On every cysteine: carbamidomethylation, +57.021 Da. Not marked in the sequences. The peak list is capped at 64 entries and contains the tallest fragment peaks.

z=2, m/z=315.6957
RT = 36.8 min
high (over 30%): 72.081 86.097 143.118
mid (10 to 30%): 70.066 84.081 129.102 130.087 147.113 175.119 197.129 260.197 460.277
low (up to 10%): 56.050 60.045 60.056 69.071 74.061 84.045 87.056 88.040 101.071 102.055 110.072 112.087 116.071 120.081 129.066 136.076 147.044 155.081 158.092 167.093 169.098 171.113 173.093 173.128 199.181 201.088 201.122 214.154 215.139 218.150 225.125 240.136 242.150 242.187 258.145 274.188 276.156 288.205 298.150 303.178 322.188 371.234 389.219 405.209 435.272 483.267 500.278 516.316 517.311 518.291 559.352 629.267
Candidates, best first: none found
Observed mass: 629.377 Da

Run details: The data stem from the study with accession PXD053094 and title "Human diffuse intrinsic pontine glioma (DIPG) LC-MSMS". Origin (species): Homo sapiens. Experimental condition: material: anti-Flag immunoprecipitate from whole-cell lysate; extract: Flag affinity pull-down, SDS-PAGE gel bands. For digestion, trypsin was used. Instrument used: Q Exactive HF. Fragmentation used: HCD.